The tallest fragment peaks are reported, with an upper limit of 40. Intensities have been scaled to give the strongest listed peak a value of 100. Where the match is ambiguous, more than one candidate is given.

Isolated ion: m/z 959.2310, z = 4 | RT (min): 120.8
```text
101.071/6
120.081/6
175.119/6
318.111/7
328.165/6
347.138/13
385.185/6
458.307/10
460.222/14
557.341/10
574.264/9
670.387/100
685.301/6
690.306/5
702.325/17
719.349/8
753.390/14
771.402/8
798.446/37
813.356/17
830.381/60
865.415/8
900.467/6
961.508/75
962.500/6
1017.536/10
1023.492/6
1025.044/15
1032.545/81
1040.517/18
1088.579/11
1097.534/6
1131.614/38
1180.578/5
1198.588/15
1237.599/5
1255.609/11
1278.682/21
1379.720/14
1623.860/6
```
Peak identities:
y5 557.341
b3 318.111
imm. F 120.081
imm. Q 101.071
b6 690.306
Sequence: AMDMIQGQQTSGATSIAQWAAVEALNGTQGFIPANKK
Certainty: 60%
Other possibilities: anything else, 40%
Probably co-isolated: M[Oxidation]AQLNQQPLGTGPFTFVAYQPDAVIR/3 at m/z 960.15, with y1 175.119, b3 347.138, y4 458.307, b4 460.222, b5 574.264, y6 670.387, b6 702.325, y7 798.446, b7 830.381, y8 961.508, y9 1032.545, b9 1040.517, b10 1097.534, y10 1131.614, b11 1198.588, b12 1255.609, y11 1278.682, y14 1623.860

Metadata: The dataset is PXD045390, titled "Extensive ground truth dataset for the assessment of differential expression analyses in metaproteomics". Enzymatic digestion was performed using trypsin. Acquired on Orbitrap Exploris 480 with HCD.